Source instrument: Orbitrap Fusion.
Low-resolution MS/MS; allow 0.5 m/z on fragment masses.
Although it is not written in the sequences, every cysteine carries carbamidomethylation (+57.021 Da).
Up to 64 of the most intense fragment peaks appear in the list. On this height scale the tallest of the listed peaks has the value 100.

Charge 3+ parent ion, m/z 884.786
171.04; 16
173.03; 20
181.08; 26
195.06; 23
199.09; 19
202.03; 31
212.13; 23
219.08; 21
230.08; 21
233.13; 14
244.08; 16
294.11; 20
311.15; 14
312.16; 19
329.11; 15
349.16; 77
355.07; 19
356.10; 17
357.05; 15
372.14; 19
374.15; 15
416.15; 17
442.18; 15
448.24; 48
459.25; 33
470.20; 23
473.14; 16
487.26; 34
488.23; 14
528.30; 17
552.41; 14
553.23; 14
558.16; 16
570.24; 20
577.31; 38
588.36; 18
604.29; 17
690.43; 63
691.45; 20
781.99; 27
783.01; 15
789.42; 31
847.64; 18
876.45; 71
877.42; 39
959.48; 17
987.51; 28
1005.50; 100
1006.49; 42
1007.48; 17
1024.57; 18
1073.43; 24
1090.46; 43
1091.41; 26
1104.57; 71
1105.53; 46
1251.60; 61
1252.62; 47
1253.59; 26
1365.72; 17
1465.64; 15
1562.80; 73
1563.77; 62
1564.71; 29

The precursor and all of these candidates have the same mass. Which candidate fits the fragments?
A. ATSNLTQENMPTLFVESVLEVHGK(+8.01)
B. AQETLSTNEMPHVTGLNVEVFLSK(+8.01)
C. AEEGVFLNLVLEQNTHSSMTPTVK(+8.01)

A fits best.

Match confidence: firm, 99%
Fragment annotation: 212.13: y2; 349.16: y3; 448.24: y4; 577.31: y5; 690.43: y6; 789.42: y7; 876.45: y8; 1005.50: y9; 1104.57: y10; 1251.60: y11; 1465.64: y13; 1562.80: y14; 781.99: y14++; 847.64: y15++; 173.03: b2; 374.15: b4; 487.26: b5; 244.08: b5++; 588.36: b6; 959.48: b9; 1090.46: b10; 195.06: y2-NH3; 987.51: y9-H2O; 470.20: b5-NH3; 570.24: b6-H2O; 1073.43: b10-NH3; 459.25: a5; 488.23: b5 isotope; 691.45: y6 isotope; 877.42: y8 isotope; 1006.49: y9 isotope; 1091.41: b10 isotope; 1105.53: y10 isotope; 1252.62: y11 isotope; 1563.77: y14 isotope